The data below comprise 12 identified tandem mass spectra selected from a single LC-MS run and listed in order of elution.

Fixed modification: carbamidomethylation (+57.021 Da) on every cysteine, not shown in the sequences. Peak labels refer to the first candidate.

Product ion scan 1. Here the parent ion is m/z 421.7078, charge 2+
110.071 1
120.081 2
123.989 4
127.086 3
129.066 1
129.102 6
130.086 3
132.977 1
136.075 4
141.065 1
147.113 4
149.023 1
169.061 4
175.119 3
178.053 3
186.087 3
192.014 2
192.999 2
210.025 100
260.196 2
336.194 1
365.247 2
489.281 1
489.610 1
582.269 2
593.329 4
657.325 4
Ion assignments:
  147.11 y1 +K
  260.20 y2 +L
  657.33 y5 +SYM(+15.99)
  186.09 b2 +GQ
  129.10 y1-H2O
  130.09 y1-NH3
  593.33 y5-CH4SO
  169.06 b2-NH3
  136.08 immonium Y
Proposed peptide: GQSYM(+15.99)LK
Estimated confidence: 0.90
Alternatives: nothing close
Calculated mass: 841.4004 Da | Observed mass: 841.401 Da | Residues whose order the peaks leave open: G1-Q2, S3-M5

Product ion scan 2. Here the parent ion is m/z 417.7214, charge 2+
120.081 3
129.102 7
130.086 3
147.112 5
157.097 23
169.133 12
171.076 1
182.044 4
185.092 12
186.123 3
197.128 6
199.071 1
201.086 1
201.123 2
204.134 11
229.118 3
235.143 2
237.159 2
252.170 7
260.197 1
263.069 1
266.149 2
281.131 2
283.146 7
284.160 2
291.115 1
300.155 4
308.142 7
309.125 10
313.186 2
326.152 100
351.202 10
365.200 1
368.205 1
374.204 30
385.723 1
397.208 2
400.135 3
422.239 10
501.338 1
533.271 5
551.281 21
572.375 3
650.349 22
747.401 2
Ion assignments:
  147.11 y1 +K
  204.13 y2 +G
  351.20 y3 +F
  422.24 y4 +A
  551.28 y5 +E
  650.35 y6 +V
  747.40 y7 +P
  374.20 y7^2
  185.09 b2 +SP
  284.16 b3 +V
  129.10 y1-H2O
  130.09 y1-NH3
  186.12 y2-H2O
  533.27 y5-H2O
  365.20 y7-H2O^2
  266.15 b3-H2O
  157.10 a2
  169.13 internal PV-CO
  197.13 internal PV
  201.09 internal EA
  201.12 internal VE-CO
  229.12 internal VE
  300.16 internal VEA
  397.21 internal PVEA
  120.08 immonium F
Proposed peptide: SPVEAFGK
Estimated confidence: 0.99
Alternatives: nothing close
Calculated mass: 833.4283 Da | Observed mass: 833.428 Da | Residues whose order the peaks leave open: none

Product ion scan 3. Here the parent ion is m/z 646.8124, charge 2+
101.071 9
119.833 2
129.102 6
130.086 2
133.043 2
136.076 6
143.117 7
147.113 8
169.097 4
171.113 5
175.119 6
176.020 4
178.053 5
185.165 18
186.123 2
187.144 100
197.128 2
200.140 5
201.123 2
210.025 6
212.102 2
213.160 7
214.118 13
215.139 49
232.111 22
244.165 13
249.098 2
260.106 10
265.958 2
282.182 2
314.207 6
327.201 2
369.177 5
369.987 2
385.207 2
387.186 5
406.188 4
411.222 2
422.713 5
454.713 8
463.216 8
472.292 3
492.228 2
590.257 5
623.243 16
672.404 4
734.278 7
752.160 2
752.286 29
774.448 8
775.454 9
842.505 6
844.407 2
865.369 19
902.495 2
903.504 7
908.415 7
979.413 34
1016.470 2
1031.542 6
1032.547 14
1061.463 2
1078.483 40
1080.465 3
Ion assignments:
  147.11 y1 +K
  406.19 y4 +GSD
  463.22 y5 +G
  623.24 y6 +C
  752.29 y7 +E
  865.37 y8 +I
  979.41 y9 +N
  1078.48 y10 +V
  215.14 b2 +TI
  314.21 b3 +V
  129.10 y1-H2O
  130.09 y1-NH3
  734.28 y7-H2O
  1061.46 y10-NH3
  197.13 b2-H2O
  411.22 b4-NH3
  187.14 a2
  185.17 internal IV-CO
  186.12 internal VN-CO
  213.16 internal IV
  214.12 internal VN
  327.20 internal IVN
  133.04 immonium C(cam)
Proposed peptide: TIVNIECGGSDK
Estimated confidence: 0.99
Alternatives: nothing close
Calculated mass: 1291.6078 Da | Observed mass: 1291.610 Da | Residues whose order the peaks leave open: T1-I2, G9-D11

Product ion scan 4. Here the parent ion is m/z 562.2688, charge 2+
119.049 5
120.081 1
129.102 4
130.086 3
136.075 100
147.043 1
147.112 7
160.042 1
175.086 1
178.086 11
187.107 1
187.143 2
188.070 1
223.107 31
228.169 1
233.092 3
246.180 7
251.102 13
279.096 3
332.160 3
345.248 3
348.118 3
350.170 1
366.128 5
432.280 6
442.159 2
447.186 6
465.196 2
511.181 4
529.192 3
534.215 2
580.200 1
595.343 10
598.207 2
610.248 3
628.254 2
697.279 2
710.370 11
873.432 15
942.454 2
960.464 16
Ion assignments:
  147.11 y1 +K
  246.18 y2 +V
  345.25 y3 +V
  432.28 y4 +S
  595.34 y5 +Y
  710.37 y6 +D
  873.43 y7 +Y
  960.46 y8 +S
  251.10 b2 +YS
  529.19 b4 +YD
  129.10 y1-H2O
  130.09 y1-NH3
  228.17 y2-H2O
  942.45 y8-H2O
  233.09 b2-H2O
  511.18 b4-H2O
  223.11 a2
  187.11 internal SV
  279.10 internal YD
  332.16 internal YSV-H2O
  348.12 internal SYD-H2O
  350.17 internal YSV
  366.13 internal SYD
  442.16 internal YDY
  465.20 internal DYSV
  136.08 immonium Y
Proposed peptide: YSYDYSVVK
Estimated confidence: 0.99
Alternatives: nothing close
Calculated mass: 1122.5233 Da | Observed mass: 1122.523 Da | Residues whose order the peaks leave open: none

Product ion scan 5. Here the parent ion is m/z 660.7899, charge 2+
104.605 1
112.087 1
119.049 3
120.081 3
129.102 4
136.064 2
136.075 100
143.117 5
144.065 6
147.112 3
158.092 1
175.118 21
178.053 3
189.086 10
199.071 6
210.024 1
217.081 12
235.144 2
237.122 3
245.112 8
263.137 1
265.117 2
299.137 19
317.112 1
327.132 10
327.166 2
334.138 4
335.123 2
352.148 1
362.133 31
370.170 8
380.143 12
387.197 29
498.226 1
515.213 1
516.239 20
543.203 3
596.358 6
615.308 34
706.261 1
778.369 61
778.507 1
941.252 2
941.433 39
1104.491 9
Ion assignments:
  175.12 y1 +R
  387.20 y3 +PD
  516.24 y4 +E
  615.31 y5 +V
  778.37 y6 +Y
  941.43 y7 +Y
  1104.49 y8 +Y
  217.08 b2 +DT
  380.14 b3 +Y
  543.20 b4 +Y
  706.26 b5 +Y
  158.09 y1-NH3
  370.17 y3-NH3
  498.23 y4-H2O
  199.07 b2-H2O
  362.13 b3-H2O
  189.09 a2
  352.15 a3
  515.21 a4
  235.14 internal YV-CO
  237.12 internal TY-CO
  263.14 internal YV
  265.12 internal TY
  299.14 internal YY-CO
  327.13 internal YY
  112.09 immonium R-NH3
  136.08 immonium Y
Proposed peptide: DTYYYVEPDR
Estimated confidence: 0.99
Alternatives: nothing close
Calculated mass: 1319.5670 Da | Observed mass: 1319.565 Da | Residues whose order the peaks leave open: D1-T2, P8-D9

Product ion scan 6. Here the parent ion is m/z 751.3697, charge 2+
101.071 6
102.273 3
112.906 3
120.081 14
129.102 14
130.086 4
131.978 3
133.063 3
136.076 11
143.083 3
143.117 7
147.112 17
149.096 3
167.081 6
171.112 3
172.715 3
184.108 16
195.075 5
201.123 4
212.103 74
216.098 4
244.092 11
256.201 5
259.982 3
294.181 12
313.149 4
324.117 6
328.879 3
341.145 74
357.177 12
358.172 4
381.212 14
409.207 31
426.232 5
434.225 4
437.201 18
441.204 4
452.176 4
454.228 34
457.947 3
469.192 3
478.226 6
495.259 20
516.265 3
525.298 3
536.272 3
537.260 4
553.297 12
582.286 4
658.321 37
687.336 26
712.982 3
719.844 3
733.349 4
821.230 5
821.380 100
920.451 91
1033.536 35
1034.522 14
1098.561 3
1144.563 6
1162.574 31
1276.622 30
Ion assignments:
  147.11 y1 +K
  294.18 y2 +F
  381.21 y3 +S
  495.26 y4 +N
  658.32 y5 +Y
  821.38 y6 +Y
  920.45 y7 +V
  1033.54 y8 +L
  1162.57 y9 +E
  1276.62 y10 +N
  687.34 y11^2 +P
  582.29 b6
  129.10 y1-H2O
  130.09 y1-NH3
  478.23 y4-NH3
  1144.56 y9-H2O
  452.18 b5-NH3
  101.07 a2
  184.11 internal PN-CO
  212.10 internal PN
  216.10 internal NE-CO
  244.09 internal NE
  341.15 internal PNE
  357.18 internal NEL
  454.23 internal PNEL
  553.30 internal PNELV
  120.08 immonium F
  136.08 immonium Y
Proposed peptide: GAPNELVYYNSFK
Estimated confidence: 0.99
Alternatives: nothing close
Calculated mass: 1500.7249 Da | Observed mass: 1500.725 Da | Residues whose order the peaks leave open: G1-A2

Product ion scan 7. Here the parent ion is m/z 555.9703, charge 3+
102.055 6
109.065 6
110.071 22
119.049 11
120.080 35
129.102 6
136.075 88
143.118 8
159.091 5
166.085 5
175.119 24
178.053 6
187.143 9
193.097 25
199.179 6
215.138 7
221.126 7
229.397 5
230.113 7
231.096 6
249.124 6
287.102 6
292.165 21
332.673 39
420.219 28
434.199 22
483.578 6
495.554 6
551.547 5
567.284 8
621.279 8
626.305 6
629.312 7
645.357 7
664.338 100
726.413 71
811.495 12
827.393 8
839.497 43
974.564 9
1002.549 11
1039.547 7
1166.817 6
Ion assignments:
  175.12 y1 +R
  420.22 y4 +SSA
  567.28 y5 +F
  664.34 y6 +P
  332.67 y6^2
  827.39 y7 +Y
  726.41 b6
  839.50 b7 +L
  1002.55 b8 +Y
  811.50 a7
  974.56 a8
  102.06 immonium E
  120.08 immonium F
  136.08 immonium Y
Proposed peptide: RLEVVELYPFSSAR
Estimated confidence: 0.90
Alternatives: nothing close
Calculated mass: 1664.8886 Da | Observed mass: 1664.889 Da | Residues whose order the peaks leave open: R1-E6, S11-A13

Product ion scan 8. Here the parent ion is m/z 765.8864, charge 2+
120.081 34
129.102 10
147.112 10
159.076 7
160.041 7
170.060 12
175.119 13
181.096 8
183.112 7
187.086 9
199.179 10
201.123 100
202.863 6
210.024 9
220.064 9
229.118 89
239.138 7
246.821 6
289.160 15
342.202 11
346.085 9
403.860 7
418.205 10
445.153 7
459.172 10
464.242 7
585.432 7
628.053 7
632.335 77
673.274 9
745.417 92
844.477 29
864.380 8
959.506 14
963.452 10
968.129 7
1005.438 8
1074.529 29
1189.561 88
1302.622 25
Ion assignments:
  175.12 y1 +R
  289.16 y2 +N
  418.21 y3 +E
  632.34 y5 +TL
  745.42 y6 +I
  844.48 y7 +V
  959.51 y8 +D
  1074.53 y9 +D
  1189.56 y10 +D
  1302.62 y11 +I
  229.12 b2 +DL
  342.20 b3 +I
  201.12 a2
  346.09 internal DDD
  445.15 internal DDDV
  459.17 internal IDDD
Proposed peptide: DLIDDDVITLENR
Estimated confidence: 0.99
Alternatives: nothing close
Calculated mass: 1529.7573 Da | Observed mass: 1529.758 Da | Residues whose order the peaks leave open: D1-L2, T9-L10

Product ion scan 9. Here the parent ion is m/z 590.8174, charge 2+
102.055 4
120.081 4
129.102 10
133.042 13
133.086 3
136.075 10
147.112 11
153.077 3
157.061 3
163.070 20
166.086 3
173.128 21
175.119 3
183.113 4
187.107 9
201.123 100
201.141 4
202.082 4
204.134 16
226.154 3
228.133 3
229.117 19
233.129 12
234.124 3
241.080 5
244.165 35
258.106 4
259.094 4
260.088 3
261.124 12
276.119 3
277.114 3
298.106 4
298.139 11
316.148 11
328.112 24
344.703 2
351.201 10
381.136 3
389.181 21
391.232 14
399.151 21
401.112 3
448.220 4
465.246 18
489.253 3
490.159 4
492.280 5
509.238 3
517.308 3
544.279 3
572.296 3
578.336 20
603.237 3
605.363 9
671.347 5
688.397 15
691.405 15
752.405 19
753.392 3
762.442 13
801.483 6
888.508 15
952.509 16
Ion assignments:
  147.11 y1 +K
  244.17 y2 +P
  391.23 y3 +F
  492.28 y4 +T
  605.36 y5 +L
  752.41 y6 +M(+15.99)
  952.51 y8 +SI
  229.12 b2 +DL
  316.15 b3 +S
  129.10 y1-H2O
  226.15 y2-H2O
  688.40 y6-CH4SO
  801.48 y7-CH4SO
  298.14 b3-H2O
  671.35 b6-H2O
  201.12 a2
  509.24 internal M(+15.99)LTF
  120.08 immonium F
Proposed peptide: DLSIM(+15.99)LTFPK
Estimated confidence: 0.99
Alternatives: nothing close
Calculated mass: 1179.6209 Da | Observed mass: 1179.620 Da | Residues whose order the peaks leave open: D1-L2

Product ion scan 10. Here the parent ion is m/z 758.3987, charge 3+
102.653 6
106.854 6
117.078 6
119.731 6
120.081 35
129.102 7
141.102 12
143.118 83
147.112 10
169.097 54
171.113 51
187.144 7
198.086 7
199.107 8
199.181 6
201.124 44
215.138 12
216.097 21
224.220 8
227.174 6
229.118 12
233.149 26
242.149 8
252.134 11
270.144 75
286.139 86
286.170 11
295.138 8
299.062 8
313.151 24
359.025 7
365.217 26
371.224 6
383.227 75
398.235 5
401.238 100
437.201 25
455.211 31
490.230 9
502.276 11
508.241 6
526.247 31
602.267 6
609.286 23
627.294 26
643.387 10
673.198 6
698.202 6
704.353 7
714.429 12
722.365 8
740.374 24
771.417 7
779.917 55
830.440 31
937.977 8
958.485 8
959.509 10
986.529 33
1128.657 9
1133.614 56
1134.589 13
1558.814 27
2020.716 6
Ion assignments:
  147.11 y1 +K
  365.22 y3 +FA
  502.28 y4 +H
  714.43 y6 +VL
  401.24 y7^2 +S
  986.53 y9 +GQ
  1133.61 y10 +F
  1558.81 y14
  779.92 y14^2
  830.44 y15^2 +T
  937.98 y17^2 +NT
  171.11 b2 +GL
  286.14 b3 +D
  129.10 y1-H2O
  201.12 y2-NH3
  771.42 y14-NH3^2
  143.12 a2
  198.09 internal NT-H2O
  199.11 internal TP
  216.10 internal NT
  229.12 internal LD
  295.14 internal PTN-H2O
  313.15 internal PTN
  120.08 immonium F
Proposed peptide: GLDINTTPTNIFGQSVLHFAK
Estimated confidence: 0.99
Alternatives: nothing close
Calculated mass: 2272.1852 Da | Observed mass: 2272.174 Da | Residues whose order the peaks leave open: G1-L2, N5-T6, P8-I11, G13-Q14, V16-L17, F19-A20

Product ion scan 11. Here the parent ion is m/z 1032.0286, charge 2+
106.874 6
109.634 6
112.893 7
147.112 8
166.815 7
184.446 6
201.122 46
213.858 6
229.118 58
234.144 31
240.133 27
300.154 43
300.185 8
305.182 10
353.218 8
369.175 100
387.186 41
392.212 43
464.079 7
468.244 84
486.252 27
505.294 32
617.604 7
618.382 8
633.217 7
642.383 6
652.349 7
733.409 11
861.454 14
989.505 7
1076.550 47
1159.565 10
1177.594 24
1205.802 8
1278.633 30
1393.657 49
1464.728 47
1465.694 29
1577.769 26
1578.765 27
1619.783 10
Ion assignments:
  147.11 y1 +K
  234.14 y2 +S
  305.18 y3 +A
  392.21 y4 +S
  505.29 y5 +L
  618.38 y6 +I
  733.41 y7 +D
  861.45 y8 +Q
  989.51 y9 +Q
  1076.55 y10 +S
  1177.59 y11 +T
  1278.63 y12 +T
  1393.66 y13 +D
  1464.73 y14 +A
  1577.77 y15 +L
  229.12 b2 +DI
  300.15 b3 +A
  387.19 b4 +S
  486.25 b5 +V
  369.18 b4-H2O
  468.24 b5-H2O
  201.12 a2
  1578.77 y15+i
Proposed peptide: DIASVLADTTSQQDILSASK
Estimated confidence: 0.99
Alternatives: nothing close
Calculated mass: 2062.0430 Da | Observed mass: 2062.043 Da | Residues whose order the peaks leave open: D1-I2

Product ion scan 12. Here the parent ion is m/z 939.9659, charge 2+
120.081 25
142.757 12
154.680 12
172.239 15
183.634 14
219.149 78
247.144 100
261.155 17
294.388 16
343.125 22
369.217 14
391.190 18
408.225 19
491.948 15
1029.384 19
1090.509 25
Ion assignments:
  261.16 y2 +NK
  408.23 y3 +F
  1090.51 y9
  247.14 b2 +VF
  219.15 a2
  120.08 immonium F
Proposed peptide: VFVSNLETFGDYVFNK
Estimated confidence: 0.90
Alternatives: nothing close
Calculated mass: 1877.9200 Da | Observed mass: 1877.917 Da | Residues whose order the peaks leave open: V1-F2, V3-E7, T8-V13, N15-K16

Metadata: Species listed for the study: Dictyostelium discoideum and Salmonella enterica subsp. enterica serovar Typhimurium str. 14028S. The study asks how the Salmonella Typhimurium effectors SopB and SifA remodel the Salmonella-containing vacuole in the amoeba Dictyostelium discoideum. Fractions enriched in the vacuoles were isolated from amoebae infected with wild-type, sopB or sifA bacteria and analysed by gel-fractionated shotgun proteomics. Vacuole-enriched fractions run on NuPAGE 4-12% gel, each lane cut into 10 slices, reduced, alkylated, in-gel trypsin digestion, C18 desalting; nano-LC (EASY-nLC 1000, 15 cm C18, 30 min gradient) on Q Exactive Plus, DDA top-10 HCD. Sample conditions: fraction: gel slice 1. Protease for the digest: trypsin. The technique used to fragment the peptides was HCD.